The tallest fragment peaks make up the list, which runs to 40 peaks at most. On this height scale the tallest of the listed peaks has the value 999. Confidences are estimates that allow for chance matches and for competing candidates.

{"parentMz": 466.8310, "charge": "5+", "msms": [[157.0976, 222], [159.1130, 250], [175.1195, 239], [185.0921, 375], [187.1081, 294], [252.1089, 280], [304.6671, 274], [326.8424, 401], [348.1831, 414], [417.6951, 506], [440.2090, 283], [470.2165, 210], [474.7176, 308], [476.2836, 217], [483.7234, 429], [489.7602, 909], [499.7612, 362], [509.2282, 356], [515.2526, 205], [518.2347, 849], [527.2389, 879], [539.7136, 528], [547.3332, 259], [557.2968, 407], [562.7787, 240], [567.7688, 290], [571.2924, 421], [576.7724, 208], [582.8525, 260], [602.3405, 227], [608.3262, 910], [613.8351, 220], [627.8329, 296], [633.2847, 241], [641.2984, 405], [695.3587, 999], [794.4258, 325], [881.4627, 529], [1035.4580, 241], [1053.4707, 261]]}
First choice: GGHADGREVSSVEAPSVSPARHQ (confidence 99%)
Modifications: none; Molecular formula: C95H152N34O35; Precursor mass error: +1.2 ppm; Share of listed intensity explained: 68%; Cleavages seen: 11 of 22; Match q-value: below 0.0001; Protein: Low-density lipoprotein receptor-related protein 12 (Lrp12, Q8BUJ9); Residues: 702-724; Protein's organism: Mus musculus
Fragment ions: 695.3587 y6, 608.3262 y5, 489.7602 y9++, 527.2389 b11++, 518.2347 b11-H2O++, 881.4627 y8, 483.7234 b10++, 348.1831 y6++, 641.2984 b13++, 326.8424 y9+++, 185.0921 int. PS, 794.4258 y7, 474.7176 b10-H2O++, 187.1081 int. VS, 567.7688 b12-H2O++, 440.2090 b9++, 252.1089 b3, 304.6671 y5++, 1053.4707 b11, 159.1130 int. VS-CO, 633.2847 b7-H2O, 1035.4580 b11-H2O, 157.0976 int. PS-CO, 576.7724 b12++

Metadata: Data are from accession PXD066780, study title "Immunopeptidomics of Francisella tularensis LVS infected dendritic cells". MHC-II (I-Ab) complexes were immunoprecipitated with Y-3P antibody, acid-eluted and cleaned by SCX and C18 solid-phase extraction. Bacterial pellets were lysed in SDC and digested with Lys-C/trypsin. Nano-LC C18 reversed phase with positive-mode HCD DDA on a Q Exactive. Note that the peptides were measured with no protease digestion. The mass spectrometer used for acquisition was Q Exactive.